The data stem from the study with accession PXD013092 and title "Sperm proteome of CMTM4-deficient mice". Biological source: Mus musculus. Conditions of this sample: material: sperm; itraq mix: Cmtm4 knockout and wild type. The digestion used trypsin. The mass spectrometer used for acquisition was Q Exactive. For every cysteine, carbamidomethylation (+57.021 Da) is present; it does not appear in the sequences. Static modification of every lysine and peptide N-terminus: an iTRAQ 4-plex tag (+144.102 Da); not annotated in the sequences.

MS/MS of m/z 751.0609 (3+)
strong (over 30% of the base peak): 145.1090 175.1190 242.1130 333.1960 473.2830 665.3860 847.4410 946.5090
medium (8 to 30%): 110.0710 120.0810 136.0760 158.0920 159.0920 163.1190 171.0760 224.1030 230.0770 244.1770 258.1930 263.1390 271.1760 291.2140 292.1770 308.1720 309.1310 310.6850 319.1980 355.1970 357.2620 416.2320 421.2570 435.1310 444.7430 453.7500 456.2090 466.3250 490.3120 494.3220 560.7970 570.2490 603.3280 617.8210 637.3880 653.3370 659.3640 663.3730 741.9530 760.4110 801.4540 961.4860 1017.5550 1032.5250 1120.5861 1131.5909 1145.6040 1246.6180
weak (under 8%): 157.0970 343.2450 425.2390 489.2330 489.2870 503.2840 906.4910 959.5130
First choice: VIHGNPSGVDNAVSTWGGALR
Match probability: 99%
Chemical formula: C95[13C]3H155N30[15N]O30; Explained intensity: 76%; Bond coverage: 15 of 20; Protein: Mevalonate kinase (Mvk, Q9R008); Taxon: Mus musculus; Observed mass: 2250.161 Da; Order taken from the database: G4-N5, P6-S7, G17-L20
Ions assigned: {"847.4410": "y8", "665.3860": "b5", "333.1960": "b5++", "145.1090": "tag ion", "946.5090": "y9", "175.1190": "y1", "242.1130": "PSG internal", "473.2830": "y5", "308.1720": "IHG internal", "659.3640": "y6", "159.0920": "W immonium", "560.7970": "b10++", "444.7430": "b8-H2O++", "760.4110": "y7", "244.1770": "b1", "453.7500": "b8++", "494.3220": "b3", "110.0710": "H immonium", "637.3880": "a5", "416.2320": "b7-H2O++", "357.2620": "b2", "456.2090": "PSGVD internal", "466.3250": "a3", "158.0920": "y1-NH3", "1246.6180": "y12", "309.1310": "HGN internal", "617.8210": "b11++", "1017.5550": "y10", "230.0770": "DN internal", "1120.5861": "b10", "653.3370": "b12++", "1131.5909": "y11", "224.1030": "PSG-H2O internal", "570.2490": "PSGVDN internal", "271.1760": "y2-NH3", "906.4910": "b8", "157.0970": "GV internal", "503.2840": "b9++", "425.2390": "b7++"}